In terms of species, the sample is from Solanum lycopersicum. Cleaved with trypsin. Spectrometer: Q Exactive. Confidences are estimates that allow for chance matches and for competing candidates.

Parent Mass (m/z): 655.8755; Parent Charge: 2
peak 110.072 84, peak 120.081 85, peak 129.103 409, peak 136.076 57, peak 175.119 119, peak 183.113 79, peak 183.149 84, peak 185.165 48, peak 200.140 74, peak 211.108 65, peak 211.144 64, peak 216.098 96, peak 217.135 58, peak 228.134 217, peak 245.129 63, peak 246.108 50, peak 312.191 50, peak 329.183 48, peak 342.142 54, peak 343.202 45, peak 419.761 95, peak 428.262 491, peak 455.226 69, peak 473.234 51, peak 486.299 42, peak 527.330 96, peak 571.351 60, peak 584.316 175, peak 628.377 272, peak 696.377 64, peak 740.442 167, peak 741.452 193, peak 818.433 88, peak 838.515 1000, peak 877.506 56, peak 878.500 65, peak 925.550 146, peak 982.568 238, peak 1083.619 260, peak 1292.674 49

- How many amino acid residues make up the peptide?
  Number of residues: 13.

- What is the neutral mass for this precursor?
  Neutral mass = 2 × (m/z − 1.00728) = 1309.736 Da.

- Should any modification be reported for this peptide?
  No, none.

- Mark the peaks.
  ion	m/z
y1+ +R	175.12
y4+ +PVG	428.26
y5+ +V	527.33
y6+ +T	628.38
y8+ +PI	838.52
y8++	419.76
y9+ +S	925.55
y10+ +G	982.57
y11+ +T	1083.62
b2+ +LN	228.13
b3+ +T	329.18
b5+ +GS	473.23
b2-NH3+	211.11
b5-H2O+	455.23
a2+	200.14
internal PI-CO	183.15
internal PI	211.14
internal NT	216.10
internal TGS	246.11
internal PIT	312.19

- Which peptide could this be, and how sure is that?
  1. LNTGSPITVPVGR | very high, 99%

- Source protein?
  ATP synthase subunit beta (LOC101261919, A0A3Q7GD18), residues 152 to 164.

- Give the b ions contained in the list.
  b2, b3 and b5.

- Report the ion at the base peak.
  m/z 838.515 is assigned as y8+, that is, the last 8 residues (PITVPVGR), charge 1+.

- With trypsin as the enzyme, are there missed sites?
  Missed cleavages: none.